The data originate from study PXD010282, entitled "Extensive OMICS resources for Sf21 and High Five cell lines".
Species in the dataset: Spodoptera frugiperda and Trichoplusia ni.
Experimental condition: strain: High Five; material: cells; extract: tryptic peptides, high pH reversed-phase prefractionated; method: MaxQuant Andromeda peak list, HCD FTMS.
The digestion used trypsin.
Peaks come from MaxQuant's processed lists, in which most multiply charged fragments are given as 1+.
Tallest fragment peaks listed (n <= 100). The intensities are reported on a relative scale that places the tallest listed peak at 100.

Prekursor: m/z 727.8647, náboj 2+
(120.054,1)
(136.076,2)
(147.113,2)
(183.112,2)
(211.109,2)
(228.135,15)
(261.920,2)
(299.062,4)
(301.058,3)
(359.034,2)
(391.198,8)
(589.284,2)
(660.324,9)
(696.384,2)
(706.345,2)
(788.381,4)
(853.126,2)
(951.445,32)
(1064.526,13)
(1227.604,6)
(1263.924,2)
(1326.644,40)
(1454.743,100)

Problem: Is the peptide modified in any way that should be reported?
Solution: No, nothing to report.

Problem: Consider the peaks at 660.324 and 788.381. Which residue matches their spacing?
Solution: They sit 128.057 apart, and that matches glutamine (Q) (residue mass 128.059).

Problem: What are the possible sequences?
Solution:
#1 LNYIYQAHNYR, 99%

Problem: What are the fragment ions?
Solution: 589.284 (y4), 660.324 (y5), 788.381 (y6), 951.445 (y7), 1064.526 (y8), 1227.604 (y9), 228.135 (b2), 391.198 (b3), 211.109 (b2-NH3), 136.076 (imm. Y)

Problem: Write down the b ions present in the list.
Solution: b2 and b3.